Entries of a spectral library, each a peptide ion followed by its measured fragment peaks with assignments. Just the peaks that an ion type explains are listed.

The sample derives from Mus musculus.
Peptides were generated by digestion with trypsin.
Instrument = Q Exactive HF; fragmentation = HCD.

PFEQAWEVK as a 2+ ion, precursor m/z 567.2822
101.071 | 27 = immonium Q
102.055 | 20 = immonium E
120.081 | 32 = immonium F
129.102 | 52 = y1-H2O
130.086 | 40 = y1-NH3
147.113 | 77 = y1
217.133 | 100 = a2
245.128 | 34 = b2
246.181 | 40 = y2
357.214 | 13 = y3-H2O
374.170 | 19 = b3
561.303 | 22 = y4
573.265 | 13 = b5
632.338 | 17 = y5
760.402 | 16 = y6
889.441 | 53 = y7
1036.506 | 42 = y8
Confidence: firm

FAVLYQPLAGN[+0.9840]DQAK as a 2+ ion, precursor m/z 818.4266
101.071 | 6 = immonium Q
120.081 | 15 = immonium F
129.102 | 15 = y1-H2O
130.086 | 7 = y1-NH3
136.076 | 17 = immonium Y
147.113 | 16 = y1
185.165 | 6 = internal VL-CO
191.118 | 8 = a2
213.160 | 7 = internal VL
219.113 | 50 = b2
249.160 | 8 = internal LY-CO
277.156 | 9 = internal LY
292.129 | 12 = internal YQ
318.181 | 54 = b3
346.210 | 7 = y3
403.270 | 9 = a4
431.266 | 12 = b4
461.234 | 24 = y4
576.260 | 10 = y5
633.282 | 24 = y6
704.318 | 17 = y7
896.446 | 6 = y9-H2O
914.456 | 100 = y9
1025.492 | 27 = y10-NH3
1205.576 | 22 = y11
1318.658 | 7 = y12
Confidence: good

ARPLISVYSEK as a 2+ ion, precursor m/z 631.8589
102.055 | 30 = immonium E
129.102 | 89 = y1-H2O
130.087 | 52 = y1-NH3
136.076 | 67 = immonium Y
147.113 | 100 = y1
211.120 | 51 = b2-NH3
228.148 | 29 = b2
258.146 | 38 = y2-H2O
363.187 | 38 = y3
737.480 | 47 = b7
900.526 | 41 = b8
987.566 | 24 = b9
1035.574 | 34 = y9
1088.611 | 25 = a10
1116.599 | 43 = b10
Confidence: firm

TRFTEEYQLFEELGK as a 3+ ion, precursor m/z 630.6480
101.071 | 17 = immonium Q
102.055 | 9 = immonium E
120.081 | 27 = immonium F
129.102 | 9 = y1-H2O
136.076 | 100 = immonium Y
147.113 | 6 = y1
204.135 | 19 = y2
259.092 | 8 = internal EE
277.119 | 10 = internal FE
292.128 | 12 = internal YQ
317.218 | 21 = y3
406.161 | 13 = internal FEE
428.249 | 6 = y4-H2O
446.262 | 13 = y4
473.251 | 7 = y8-H2O²⁺
506.270 | 8 = b4
519.245 | 9 = b8-H2O²⁺
557.289 | 6 = y5-H2O
575.303 | 23 = y5
635.314 | 22 = b5
722.369 | 51 = y6
736.364 | 13 = a6
746.345 | 6 = b6-H2O
764.356 | 95 = b6
835.454 | 37 = y7
927.418 | 26 = b7
946.485 | 14 = y8-NH3
963.506 | 7 = y8
1027.479 | 8 = a8
1055.482 | 26 = b8
1168.555 | 5 = b9
Confidence: firm

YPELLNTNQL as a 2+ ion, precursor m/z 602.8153
101.071 | 69 = immonium Q
102.055 | 41 = immonium E
132.102 | 44 = y1
136.076 | 100 = immonium Y
233.128 | 34 = a2
242.150 | 73 = y2-H2O
243.133 | 68 = y2-NH3
261.124 | 38 = b2
340.187 | 65 = internal PEL
390.165 | 45 = b3
453.270 | 42 = internal PELL
503.251 | 72 = b4
588.343 | 39 = a5
616.337 | 55 = b5
685.349 | 26 = y6-NH3
730.377 | 54 = b6
Confidence: firm